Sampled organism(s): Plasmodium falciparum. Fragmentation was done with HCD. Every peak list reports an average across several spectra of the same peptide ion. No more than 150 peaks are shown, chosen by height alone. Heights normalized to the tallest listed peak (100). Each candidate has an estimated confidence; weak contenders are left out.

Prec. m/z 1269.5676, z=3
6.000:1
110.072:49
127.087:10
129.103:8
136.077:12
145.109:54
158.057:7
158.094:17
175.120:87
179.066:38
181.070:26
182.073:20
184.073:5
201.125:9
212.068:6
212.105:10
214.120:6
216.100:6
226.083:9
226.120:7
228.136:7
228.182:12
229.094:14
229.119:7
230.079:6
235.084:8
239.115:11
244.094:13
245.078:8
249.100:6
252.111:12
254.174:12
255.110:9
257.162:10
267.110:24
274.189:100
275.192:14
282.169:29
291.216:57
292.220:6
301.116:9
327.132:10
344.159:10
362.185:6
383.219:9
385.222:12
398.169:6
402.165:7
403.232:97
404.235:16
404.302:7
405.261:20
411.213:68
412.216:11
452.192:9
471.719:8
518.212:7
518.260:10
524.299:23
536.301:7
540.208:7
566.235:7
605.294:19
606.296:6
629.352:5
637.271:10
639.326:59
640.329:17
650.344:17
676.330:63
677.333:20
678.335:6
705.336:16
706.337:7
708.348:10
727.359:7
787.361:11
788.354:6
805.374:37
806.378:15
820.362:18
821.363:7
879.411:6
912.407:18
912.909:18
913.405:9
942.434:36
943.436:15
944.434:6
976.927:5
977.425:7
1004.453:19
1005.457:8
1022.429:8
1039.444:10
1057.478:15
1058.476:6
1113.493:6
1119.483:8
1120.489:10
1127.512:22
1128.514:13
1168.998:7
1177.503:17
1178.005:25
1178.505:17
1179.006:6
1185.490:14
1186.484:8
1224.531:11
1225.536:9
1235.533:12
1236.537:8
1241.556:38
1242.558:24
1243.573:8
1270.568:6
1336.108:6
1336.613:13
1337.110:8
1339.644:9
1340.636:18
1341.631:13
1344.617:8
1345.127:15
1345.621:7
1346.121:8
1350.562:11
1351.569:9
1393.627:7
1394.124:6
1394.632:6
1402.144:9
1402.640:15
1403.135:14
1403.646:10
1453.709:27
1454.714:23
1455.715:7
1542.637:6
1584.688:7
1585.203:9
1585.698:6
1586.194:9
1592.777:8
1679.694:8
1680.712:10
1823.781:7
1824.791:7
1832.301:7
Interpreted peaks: y1 +R = 175.12, y2 +V = 274.19, y3 +E = 403.23, y4 +D = 518.26, y5 +S = 605.29, y6 +A = 676.33, y7 +E = 805.37, y8 +H = 942.43, y8(2+) = 471.72, y10 +AN = 1127.51, y11 +N = 1241.56, y12 +V = 1340.64, y13 +L = 1453.71, y13(2+) = 727.36, y24(2+) = 1344.62, y25(2+) +D = 1402.14, y28(2+) +SYD = 1584.69, b1 +[iTRAQ4plex]-H = 282.17, b2 +E = 411.21, b3 +I = 524.30, b4 +D = 639.33, b7 +SYD = 1004.45, b8 +D = 1119.48, b14(2+) = 912.41, b15(2+) +E = 976.93, b19(2+) = 1177.50, y1-NH3 = 158.09, y2-NH3 = 257.16, y3-H2O = 385.22, y7-H2O = 787.36, y7-NH3 = 788.35, y9-NH3 = 1039.44, y11-NH3 = 1224.53, y21-NH3(2+) = 1120.49, y24-NH3(2+) = 1336.11, y25-NH3(2+) = 1393.63, b5-H2O = 708.35, b19-NH3(2+) = 1169.00, a1 = 254.17, a2 = 383.22, int(ID-CO) = 201.13, int(VN) = 214.12, int(QS) = 216.10, int(ID) = 229.12, int(HE-CO) = 239.12, int(QD) = 244.09, int(DE) = 245.08, int(HE-H2O) = 249.10, int(NH) = 252.11, int(HE) = 267.11, int(GQD) = 301.12, int(QSAD) = 402.17, int(ANHE) = 452.19, immonium H = 110.07, immonium Y = 136.08, intact tag = 145.11, y2 13C = 275.19, y3 13C = 404.24, b2 13C = 412.22, y5 13C = 606.30, b4 13C = 640.33, y6 13C = 677.33, y6 13C2 = 678.34, y7 13C = 806.38, b14(2+) 13C = 912.91, b14(2+) 13C2 = 913.41, y8 13C = 943.44, y8 13C2 = 944.43, b15(2+) 13C = 977.43, b7 13C = 1005.46, y10 13C = 1128.51, b19(2+) 13C = 1178.01, b19(2+) 13C2 = 1178.51, b19(2+) 13C3 = 1179.01, y11-NH3 13C = 1225.54, y11 13C = 1242.56, y11 13C2 = 1243.57, y24-NH3(2+) 13C = 1336.61, y24-NH3(2+) 13C2 = 1337.11, y12 13C = 1341.63, y24(2+) 13C = 1345.13, y24(2+) 13C2 = 1345.62, y24(2+) 13C3 = 1346.12, y25-NH3(2+) 13C = 1394.12, y25-NH3(2+) 13C2 = 1394.63, y25(2+) 13C = 1402.64, y25(2+) 13C2 = 1403.14, y25(2+) 13C3 = 1403.65, y13 13C = 1454.71, y13 13C2 = 1455.72, y28(2+) 13C = 1585.20, y28(2+) 13C2 = 1585.70, y28(2+) 13C3 = 1586.19
Possible peptides:
1. [iTRAQ4plex]-HEIDSYDDRFQSADETGQDLVNANHEASDEVR [confident]
Mods: an iTRAQ 4-plex tag on the N-terminus; Elemental formula: C154[13C]3H236N47[15N]O63; Calculated monoisotopic mass: 3805.6810 Da; Order taken from the database: S5-D7, R9-D14, T16-D19, A23-N24